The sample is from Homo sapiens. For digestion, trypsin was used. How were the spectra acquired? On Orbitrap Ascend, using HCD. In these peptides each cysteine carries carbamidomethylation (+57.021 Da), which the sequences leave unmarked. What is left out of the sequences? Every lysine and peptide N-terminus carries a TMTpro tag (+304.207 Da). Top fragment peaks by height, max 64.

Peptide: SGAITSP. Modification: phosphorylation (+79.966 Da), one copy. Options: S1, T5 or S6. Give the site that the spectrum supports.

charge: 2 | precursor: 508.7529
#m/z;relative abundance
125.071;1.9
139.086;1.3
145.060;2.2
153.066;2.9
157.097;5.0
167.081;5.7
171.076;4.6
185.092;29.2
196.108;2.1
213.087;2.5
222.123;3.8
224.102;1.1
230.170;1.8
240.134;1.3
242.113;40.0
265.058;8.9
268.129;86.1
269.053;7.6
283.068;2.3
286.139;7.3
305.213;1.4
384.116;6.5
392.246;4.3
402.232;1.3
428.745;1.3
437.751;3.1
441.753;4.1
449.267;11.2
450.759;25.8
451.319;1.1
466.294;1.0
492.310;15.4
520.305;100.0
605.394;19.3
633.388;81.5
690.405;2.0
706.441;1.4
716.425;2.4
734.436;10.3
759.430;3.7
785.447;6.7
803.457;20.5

The site of modification is S6; the peptide is SGAITS[+79.9663]P. With the modification on S6 there is a fit to y2 at 283.068 and b5 at 734.436; with it on T5 there is not. What is seen for b2 at 449.267, b3 at 520.305 and b4 at 633.388 fits S6 and does not fit S1.

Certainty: confident
Peak labels: {"y2-98": 185.092, "y2-18": 265.058, "internal TS[+79.9663]": 269.053, "y2": 283.068, "y3-98": 286.139, "whole tag": 305.213, "y3": 384.116, "b1": 392.246, "b2": 449.267, "a3": 492.310, "b3": 520.305, "a4": 605.394, "b4": 633.388, "a5": 706.441, "b5-18": 716.425, "b5": 734.436, "b6-98": 803.457}